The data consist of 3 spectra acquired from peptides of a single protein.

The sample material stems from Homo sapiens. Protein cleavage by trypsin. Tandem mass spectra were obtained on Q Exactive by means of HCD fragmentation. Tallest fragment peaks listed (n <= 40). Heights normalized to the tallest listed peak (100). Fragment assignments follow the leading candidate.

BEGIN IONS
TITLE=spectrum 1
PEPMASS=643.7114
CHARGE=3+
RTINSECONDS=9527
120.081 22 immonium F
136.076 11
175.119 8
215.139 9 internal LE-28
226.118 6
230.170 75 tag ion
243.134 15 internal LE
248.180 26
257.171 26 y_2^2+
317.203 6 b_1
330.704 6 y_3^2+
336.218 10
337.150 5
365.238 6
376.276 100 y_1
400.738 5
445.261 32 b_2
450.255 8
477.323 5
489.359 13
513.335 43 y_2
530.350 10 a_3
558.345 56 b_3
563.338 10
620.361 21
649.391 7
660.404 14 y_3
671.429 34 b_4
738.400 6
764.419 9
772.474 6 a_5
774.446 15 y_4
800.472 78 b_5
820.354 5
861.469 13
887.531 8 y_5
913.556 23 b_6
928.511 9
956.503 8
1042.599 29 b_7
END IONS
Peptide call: [TMT6plex]-SQILELELNFHK[TMT6plex] (prob. 0.99)

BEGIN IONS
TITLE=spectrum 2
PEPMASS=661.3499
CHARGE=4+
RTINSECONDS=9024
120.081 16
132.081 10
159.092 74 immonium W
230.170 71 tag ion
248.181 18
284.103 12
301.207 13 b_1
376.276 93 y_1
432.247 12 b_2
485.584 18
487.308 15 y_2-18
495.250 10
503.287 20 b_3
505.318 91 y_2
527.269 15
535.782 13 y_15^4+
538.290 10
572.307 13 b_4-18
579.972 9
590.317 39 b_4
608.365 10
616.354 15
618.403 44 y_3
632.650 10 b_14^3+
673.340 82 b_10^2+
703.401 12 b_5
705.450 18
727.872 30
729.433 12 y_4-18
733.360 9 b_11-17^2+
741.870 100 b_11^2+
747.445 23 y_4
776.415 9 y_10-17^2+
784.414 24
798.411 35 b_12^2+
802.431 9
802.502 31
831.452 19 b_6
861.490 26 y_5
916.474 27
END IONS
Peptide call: [TMT6plex]-AMASLQNERDHLWNELEK[TMT6plex] (prob. 0.99)

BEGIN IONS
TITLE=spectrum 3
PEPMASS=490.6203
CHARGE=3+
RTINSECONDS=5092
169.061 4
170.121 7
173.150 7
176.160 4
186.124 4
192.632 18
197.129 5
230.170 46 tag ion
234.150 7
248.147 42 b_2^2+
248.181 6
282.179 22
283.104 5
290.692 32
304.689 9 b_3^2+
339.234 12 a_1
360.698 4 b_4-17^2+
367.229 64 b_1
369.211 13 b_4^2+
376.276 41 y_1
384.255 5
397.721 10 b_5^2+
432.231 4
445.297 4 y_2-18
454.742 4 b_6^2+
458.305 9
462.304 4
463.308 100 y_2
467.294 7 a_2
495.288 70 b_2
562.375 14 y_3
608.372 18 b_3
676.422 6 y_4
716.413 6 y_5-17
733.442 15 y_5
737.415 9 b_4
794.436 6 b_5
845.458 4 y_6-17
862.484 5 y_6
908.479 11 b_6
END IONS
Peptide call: [TMT6plex]-HQIEGNVSK[TMT6plex] (prob. 0.99)

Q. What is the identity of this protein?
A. Golgin subfamily B member 1 (GOLGB1, Q14789).